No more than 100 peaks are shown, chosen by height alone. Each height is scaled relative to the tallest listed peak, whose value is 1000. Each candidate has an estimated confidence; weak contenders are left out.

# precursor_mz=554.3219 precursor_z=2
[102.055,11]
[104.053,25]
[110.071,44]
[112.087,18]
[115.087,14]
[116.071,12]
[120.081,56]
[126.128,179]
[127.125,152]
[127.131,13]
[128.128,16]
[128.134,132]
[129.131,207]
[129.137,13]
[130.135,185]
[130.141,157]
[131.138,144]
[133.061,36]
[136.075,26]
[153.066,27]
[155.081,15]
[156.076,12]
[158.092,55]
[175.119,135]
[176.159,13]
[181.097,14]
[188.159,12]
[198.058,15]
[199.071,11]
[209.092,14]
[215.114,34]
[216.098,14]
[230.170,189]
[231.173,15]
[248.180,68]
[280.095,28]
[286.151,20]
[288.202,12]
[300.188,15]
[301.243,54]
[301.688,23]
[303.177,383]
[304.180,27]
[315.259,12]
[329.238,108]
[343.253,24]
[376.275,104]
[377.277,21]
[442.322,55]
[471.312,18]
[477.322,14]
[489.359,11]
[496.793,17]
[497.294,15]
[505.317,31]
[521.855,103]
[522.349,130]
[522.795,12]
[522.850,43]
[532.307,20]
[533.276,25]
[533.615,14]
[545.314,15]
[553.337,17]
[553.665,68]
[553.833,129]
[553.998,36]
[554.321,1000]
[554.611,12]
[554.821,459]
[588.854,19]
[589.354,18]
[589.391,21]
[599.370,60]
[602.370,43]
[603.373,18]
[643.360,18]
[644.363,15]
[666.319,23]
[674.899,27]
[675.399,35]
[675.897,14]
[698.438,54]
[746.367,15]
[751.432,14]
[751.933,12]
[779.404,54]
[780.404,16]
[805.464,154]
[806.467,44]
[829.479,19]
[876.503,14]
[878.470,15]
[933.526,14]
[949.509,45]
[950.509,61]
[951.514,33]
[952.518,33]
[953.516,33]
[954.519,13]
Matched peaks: {"175.12": "y1", "303.18": "y3", "666.32": "y6", "779.40": "y7", "329.24": "b1", "442.32": "b2", "589.39": "b3", "805.46": "b5", "876.50": "b6", "933.53": "b7", "158.09": "y1-NH3", "215.11": "y2-NH3", "286.15": "y3-NH3", "301.24": "a1", "545.31": "precursor-H2O(2+)", "554.32": "precursor(2+)", "112.09": "imm(R-NH3)", "120.08": "imm(F)", "230.17": "cleaved tag", "126.13": "tag reporter", "127.13": "tag reporter", "127.13": "tag reporter", "128.13": "tag reporter", "128.13": "tag reporter", "129.13": "tag reporter", "129.14": "tag reporter", "130.14": "tag reporter", "130.14": "tag reporter", "131.14": "tag reporter", "231.17": "cleaved tag 13C", "304.18": "y3 13C", "554.82": "precursor(2+) 13C", "780.40": "y7 13C", "806.47": "b5 13C"}
Ranking:
#1 [+229.1629]-VIFTDAGR [99%]
Chemical formula: C47[13C]4H83N12[15N]O14; Monoisotopic mass: 1106.6287 Da; Mass error: +0.5 ppm; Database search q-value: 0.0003

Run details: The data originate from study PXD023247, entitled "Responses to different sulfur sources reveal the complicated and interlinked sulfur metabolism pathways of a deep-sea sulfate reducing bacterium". Sample species: Oceanidesulfovibrio marinus. Recorded for this sample: run type: fraction series; strain: CS1; material: cells. Proteins were subjected to digestion with trypsin. Instrument: Q Exactive Plus; fragmentation: HCD.